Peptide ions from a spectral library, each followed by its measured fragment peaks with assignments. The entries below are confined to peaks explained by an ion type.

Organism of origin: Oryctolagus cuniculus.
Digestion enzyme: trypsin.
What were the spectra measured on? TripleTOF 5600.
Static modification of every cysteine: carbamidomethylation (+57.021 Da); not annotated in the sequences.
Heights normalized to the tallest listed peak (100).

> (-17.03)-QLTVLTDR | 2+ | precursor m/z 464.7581
{504.282, 100} y4
{391.195, 42} y3
{603.345, 26} y5
{326.177, 23} b3
{175.122, 19} y1
{486.263, 16} y4-18
{704.396, 10} y6
{197.132, 10} a2
{290.144, 8} y2
{273.118, 8} y2-17
{374.165, 8} y3-17
{225.126, 7} b2
{308.155, 5} b3-18
{407.240, 5} b4-18
{487.258, 3} y4-17
{639.381, 3} b6
Conf.: secure

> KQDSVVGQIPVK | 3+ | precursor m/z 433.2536
{343.233, 100} y3
{641.400, 69} y6
{558.286, 57} b5
{186.090, 24} internal GQ
{740.471, 23} y7
{540.276, 22} b5-18
{169.133, 18} internal PV-28
{459.217, 17} b4
{285.158, 15} internal VGQ
{129.104, 15} y1-18
{372.194, 15} b3
{456.322, 13} y4
{197.131, 12} internal PV
{441.208, 12} b4-18
{246.177, 11} y2
{147.112, 9} y1
{257.165, 9} b2
{240.131, 8} b2-17
{442.190, 7} b4-17
{512.287, 7} y10-18^2
{657.362, 7} b6
{239.150, 6} b2-18
{331.126, 6} internal QDS
{842.440, 6} b8
{302.134, 5} internal DSV
{567.342, 4} y5-17
{584.380, 3} y5
{824.429, 3} b8-18
Conf.: secure

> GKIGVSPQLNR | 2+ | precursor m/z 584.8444
{870.481, 100} y8
{983.560, 55} y9
{714.390, 42} y6
{627.351, 31} y5
{186.123, 20} b2
{813.451, 15} y7
{299.207, 12} b3
{281.196, 11} b3-18
{226.117, 11} internal PQ
{610.328, 11} y5-17
{853.439, 6} y8-17
{175.121, 5} y1
{270.179, 5} internal IGV
{356.229, 4} b4
{272.136, 4} y2-17
{696.378, 4} y6-18
{530.297, 4} y4
{158.093, 3} y1-17
{852.465, 3} y8-18
{289.162, 3} y2
{697.367, 3} y6-17
{513.281, 3} y4-17
{282.179, 3} b3-17
{169.098, 2} b2-17
{313.150, 2} internal SPQ
{455.302, 2} b5
{966.542, 2} y9-17
Conf.: secure

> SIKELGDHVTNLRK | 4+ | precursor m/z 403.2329
{631.390, 100} y5
{110.070, 92} immonium H
{173.129, 87} a2
{129.103, 54} y1-18
{730.457, 44} y6
{614.364, 35} y5-17
{530.342, 32} y4
{1039.570, 32} y9
{458.257, 27} b4
{303.217, 25} y2
{713.422, 20} y6-17
{632.355, 19} y11-18^2
{434.265, 17} y7^2
{216.098, 15} internal TN
{253.095, 15} internal DH
{485.286, 15} internal TNLR
{867.518, 15} y7
{1281.686, 15} y11
{286.184, 12} y2-17
{982.556, 7} y8
Conf.: secure

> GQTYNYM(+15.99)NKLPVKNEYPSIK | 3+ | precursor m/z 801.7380
{444.279, 100} y4
{1174.634, 77} y10
{136.076, 43} immonium Y
{850.434, 36} y7
{607.340, 35} y5
{186.090, 30} b2
{270.108, 30} b3-17
{568.303, 28} internal PVKNE
{147.113, 25} y1
{130.086, 23} y1-17
{287.137, 23} b3
{439.263, 23} internal PVKN
{169.062, 23} b2-17
{780.397, 21} prec-64^3
{260.194, 21} y2
{407.155, 19} internal NEY
{535.245, 16} internal KNEY
{736.378, 15} y6
{426.274, 12} y4-18
{1287.731, 12} y11
{978.517, 11} y8
Conf.: secure